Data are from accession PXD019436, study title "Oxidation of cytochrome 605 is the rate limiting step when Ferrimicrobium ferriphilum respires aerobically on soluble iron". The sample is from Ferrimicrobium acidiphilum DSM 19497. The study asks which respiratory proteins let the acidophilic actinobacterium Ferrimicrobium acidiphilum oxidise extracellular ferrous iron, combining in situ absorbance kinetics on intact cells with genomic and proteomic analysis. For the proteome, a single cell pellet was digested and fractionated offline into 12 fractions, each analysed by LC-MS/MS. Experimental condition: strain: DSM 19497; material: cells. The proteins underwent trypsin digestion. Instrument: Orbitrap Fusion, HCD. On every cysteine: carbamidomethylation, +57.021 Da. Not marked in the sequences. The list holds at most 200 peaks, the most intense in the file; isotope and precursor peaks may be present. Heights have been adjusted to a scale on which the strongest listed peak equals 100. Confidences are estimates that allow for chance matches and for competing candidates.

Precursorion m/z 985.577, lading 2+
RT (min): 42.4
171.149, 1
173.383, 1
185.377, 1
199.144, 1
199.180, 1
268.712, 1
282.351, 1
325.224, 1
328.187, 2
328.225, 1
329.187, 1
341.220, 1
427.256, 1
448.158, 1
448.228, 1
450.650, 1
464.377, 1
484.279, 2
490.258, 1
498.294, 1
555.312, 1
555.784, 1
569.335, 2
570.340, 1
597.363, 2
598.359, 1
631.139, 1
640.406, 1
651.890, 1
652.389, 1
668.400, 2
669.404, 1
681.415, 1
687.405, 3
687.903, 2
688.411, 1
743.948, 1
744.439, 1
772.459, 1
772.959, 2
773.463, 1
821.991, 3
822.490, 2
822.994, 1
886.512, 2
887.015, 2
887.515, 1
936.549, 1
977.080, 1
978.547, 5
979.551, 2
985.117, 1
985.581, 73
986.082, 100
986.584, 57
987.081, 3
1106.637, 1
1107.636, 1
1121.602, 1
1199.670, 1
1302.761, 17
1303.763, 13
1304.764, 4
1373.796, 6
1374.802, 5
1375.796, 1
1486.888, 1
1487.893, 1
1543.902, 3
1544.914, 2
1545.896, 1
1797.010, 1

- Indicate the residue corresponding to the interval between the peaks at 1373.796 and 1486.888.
  The residue mass of leucine or isoleucine (L/I) is 113.084, which matches the gap of 113.092.

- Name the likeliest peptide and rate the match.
  #1 VVEVGIAPVKPAEFVIFR: confident

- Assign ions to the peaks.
  parent^2 isotope 986.08 | parent^2 985.58 | parent^2 2nd isotope 986.58 | y11 1302.76 | y11 isotope 1303.76 | y12 1373.80 | y12 isotope 1374.80 | y8 978.55 | y11 2nd isotope 1304.76 | parent^2 3rd isotope 987.08 | y14 1543.90 | y12^2 687.41 | y15^2 821.99 | y14 isotope 1544.91 | b6 597.36 | y15^2 isotope 822.49 | b7 668.40 | y8 isotope 979.55 | b3 328.19 | b5 484.28 | y12^2 isotope 687.90 | y16^2 isotope 887.02 | y16^2 886.51 | y14^2 isotope 772.96 | y14^2 772.46 | y9 1106.64 | y11^2 651.89 | y12 2nd isotope 1375.80 | y11^2 isotope 652.39 | b2 199.14 | y12^2 2nd isotope 688.41 | b7 isotope 669.40 | parent-NH3^2 977.08 | y16^2 2nd isotope 887.52 | y13 isotope 1487.89 | y13 1486.89 | int. PVK 325.22 | a2 171.15 | y14^2 2nd isotope 773.46 | y15^2 2nd isotope 822.99 | y5 681.42 | y9 isotope 1107.64 | int. VGIA 341.22 | a7 640.41 | y13^2 743.95 | b4 427.26

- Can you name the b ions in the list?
  b2, b3, b4, b5, b6 and b7.

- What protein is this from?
  Phage tail sheath protein (FEAC_28460, A0A0D8FR14), residues 495 to 512.

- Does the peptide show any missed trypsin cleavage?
  No missed sites.